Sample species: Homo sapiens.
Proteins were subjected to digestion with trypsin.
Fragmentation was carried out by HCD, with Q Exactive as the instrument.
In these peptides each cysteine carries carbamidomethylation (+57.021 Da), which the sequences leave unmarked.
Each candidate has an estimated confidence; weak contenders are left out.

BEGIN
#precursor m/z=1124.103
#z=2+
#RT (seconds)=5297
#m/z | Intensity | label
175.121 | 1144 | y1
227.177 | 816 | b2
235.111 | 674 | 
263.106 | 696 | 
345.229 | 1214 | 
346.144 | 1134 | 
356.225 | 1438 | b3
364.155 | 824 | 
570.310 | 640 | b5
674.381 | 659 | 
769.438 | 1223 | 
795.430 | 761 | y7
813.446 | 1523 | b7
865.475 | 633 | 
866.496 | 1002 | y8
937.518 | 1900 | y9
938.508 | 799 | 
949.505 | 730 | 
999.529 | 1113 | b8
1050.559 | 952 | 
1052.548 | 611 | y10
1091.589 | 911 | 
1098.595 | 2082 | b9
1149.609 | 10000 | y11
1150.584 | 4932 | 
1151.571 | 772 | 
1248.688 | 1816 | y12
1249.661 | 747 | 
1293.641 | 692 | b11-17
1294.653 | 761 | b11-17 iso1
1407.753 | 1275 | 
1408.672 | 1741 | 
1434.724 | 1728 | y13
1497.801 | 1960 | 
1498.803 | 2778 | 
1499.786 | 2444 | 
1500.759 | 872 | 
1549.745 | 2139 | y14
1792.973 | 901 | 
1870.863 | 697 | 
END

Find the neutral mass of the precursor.
The m/z less the proton mass (1.00728), all multiplied by 2, is 2246.191 Da.

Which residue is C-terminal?
R = arginine.

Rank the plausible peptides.
LIEVDKDWVPDAAGTSLYVR, probability 0.99